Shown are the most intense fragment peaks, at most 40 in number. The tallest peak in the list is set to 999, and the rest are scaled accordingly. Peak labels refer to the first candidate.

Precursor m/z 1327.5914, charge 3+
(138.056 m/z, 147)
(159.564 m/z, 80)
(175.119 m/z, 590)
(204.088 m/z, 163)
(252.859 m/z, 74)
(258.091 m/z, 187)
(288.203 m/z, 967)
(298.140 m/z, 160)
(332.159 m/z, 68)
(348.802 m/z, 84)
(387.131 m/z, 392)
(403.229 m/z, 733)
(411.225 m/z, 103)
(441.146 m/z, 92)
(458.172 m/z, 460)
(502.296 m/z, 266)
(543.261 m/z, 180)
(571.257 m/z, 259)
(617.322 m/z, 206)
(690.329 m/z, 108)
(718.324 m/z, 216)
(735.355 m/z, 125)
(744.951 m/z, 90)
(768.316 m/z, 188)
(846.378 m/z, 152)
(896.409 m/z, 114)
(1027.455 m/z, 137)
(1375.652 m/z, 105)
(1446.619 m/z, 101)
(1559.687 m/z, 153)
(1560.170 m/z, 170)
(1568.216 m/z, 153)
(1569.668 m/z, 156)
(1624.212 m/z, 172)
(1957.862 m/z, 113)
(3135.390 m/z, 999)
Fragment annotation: 3135.390 (y(27)), 288.203 (y(2)), 403.229 (y(3)), 175.119 (y(1)), 458.172 (b(4)), 387.131 (b(3)), 502.296 (y(4)), 571.257 (b(5)), 718.324 (b(6)), 617.322 (y(5)), 768.316 (y(6)), 258.091 (b(2)), 543.261 (a(5)), 298.140 (internal PEA), 1559.687 (y(27)-NH3^2), 1568.216 (y(27)^2), 846.378 (b(7)), 1027.455 (y(8)), 896.409 (y(7)), 690.329 (a(6)), 411.225 (internal PEAL), 332.159 (internal PSF)
Likeliest peptide: C(+57.02)PEALFQPSFLGMESC(+57.02)GIHETTFNSIMKC(+47.98)DVDIR
Certainty: low, 40%
Other contenders: anything else - low, 60%

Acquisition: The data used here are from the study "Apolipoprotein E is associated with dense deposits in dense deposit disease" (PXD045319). Species of origin: Homo sapiens. Experimental condition: material: laser-microdissected glomeruli (FFPE kidney biopsy). Proteins were cut into peptides with trypsin.